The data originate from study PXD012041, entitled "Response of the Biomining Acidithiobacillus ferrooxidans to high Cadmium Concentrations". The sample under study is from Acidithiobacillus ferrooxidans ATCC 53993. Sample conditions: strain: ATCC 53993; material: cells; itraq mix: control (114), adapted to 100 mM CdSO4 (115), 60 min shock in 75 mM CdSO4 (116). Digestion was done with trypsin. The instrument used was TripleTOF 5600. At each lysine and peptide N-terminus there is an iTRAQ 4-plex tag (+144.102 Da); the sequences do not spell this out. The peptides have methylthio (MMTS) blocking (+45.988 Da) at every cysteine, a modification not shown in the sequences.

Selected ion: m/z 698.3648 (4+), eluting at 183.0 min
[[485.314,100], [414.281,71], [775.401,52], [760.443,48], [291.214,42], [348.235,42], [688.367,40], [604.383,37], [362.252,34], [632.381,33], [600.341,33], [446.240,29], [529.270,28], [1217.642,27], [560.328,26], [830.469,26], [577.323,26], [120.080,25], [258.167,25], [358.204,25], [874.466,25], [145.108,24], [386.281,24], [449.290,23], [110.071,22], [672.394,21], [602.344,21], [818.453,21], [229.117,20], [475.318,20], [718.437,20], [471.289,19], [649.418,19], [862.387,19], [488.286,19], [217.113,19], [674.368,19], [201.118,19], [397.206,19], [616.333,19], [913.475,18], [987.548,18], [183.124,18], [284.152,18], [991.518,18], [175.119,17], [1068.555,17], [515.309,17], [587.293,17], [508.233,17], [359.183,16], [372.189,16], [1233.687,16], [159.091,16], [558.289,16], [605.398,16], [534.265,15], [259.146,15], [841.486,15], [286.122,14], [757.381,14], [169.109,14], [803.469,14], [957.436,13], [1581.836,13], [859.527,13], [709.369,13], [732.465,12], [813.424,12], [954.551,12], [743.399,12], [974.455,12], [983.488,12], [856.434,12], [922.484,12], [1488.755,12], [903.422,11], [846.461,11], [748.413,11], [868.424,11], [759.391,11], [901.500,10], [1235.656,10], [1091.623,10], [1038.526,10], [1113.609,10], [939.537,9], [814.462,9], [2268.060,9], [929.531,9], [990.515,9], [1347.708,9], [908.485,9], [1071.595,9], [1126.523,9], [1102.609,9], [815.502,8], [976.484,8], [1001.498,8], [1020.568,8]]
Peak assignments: 120.080 F immonium | 145.108 intact tag | 291.214 y1 | 348.235 y2 | 386.281 a3 | 414.281 b3 | 446.240 int. AFQV | 449.290 y3 | 485.314 b4 | 632.381 b5 | 688.367 y5-17 | 760.443 b6 | 859.527 b7 | 990.515 y8 | 1102.609 b9 | 1217.642 b10 | 1347.708 y11
Peptide: VGLAFQVQDDILDEIGDLQQTGK, 99%
Mods: only the fixed ones
Chemical formula: C117[13C]6H200N30[15N]2O41
Error: -14.0 ppm
Matched intensity: 29%
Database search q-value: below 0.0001